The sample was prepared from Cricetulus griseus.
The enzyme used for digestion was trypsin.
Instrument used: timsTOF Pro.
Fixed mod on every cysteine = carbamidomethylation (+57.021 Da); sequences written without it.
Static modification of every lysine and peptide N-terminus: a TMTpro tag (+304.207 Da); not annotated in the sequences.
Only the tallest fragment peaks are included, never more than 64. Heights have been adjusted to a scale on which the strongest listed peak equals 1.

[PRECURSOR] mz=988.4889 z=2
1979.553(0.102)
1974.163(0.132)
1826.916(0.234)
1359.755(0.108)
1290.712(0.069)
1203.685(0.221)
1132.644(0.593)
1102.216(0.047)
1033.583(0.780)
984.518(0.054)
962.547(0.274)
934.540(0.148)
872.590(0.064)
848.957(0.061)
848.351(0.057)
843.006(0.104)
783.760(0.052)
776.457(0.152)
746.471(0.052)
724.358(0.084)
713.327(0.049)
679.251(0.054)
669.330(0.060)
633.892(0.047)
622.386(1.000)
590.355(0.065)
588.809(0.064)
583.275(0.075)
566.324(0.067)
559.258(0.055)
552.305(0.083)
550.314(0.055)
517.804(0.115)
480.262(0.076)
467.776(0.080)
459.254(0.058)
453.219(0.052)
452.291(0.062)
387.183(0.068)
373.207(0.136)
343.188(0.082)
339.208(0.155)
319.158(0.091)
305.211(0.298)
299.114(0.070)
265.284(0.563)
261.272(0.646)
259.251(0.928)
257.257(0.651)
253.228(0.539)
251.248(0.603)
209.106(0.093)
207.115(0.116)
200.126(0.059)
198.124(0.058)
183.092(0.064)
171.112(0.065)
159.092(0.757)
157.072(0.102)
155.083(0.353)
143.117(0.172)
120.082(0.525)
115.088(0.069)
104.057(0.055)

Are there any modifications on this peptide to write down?
The answer is no.

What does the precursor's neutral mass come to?
(m/z − 1.00728) × 2 = 1974.963 Da.

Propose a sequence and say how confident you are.
FGLPGWAVASSFGNMM (confidence 0.99)

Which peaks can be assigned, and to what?
120.08 -> imm. F | 159.09 -> imm. W | 305.21 -> whole tag | 452.29 -> b1 | 622.39 -> b3 | 776.46 -> b5 | 934.54 -> a6 | 962.55 -> b6 | 1033.58 -> b7 | 1132.64 -> b8 | 1203.69 -> b9 | 1290.71 -> b10 | 1359.76 -> b11-H2O | 1826.92 -> b15

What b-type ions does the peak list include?
b1, b3, b5, b6, b7, b8, b9, b10 and b15.

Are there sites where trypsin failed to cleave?
No.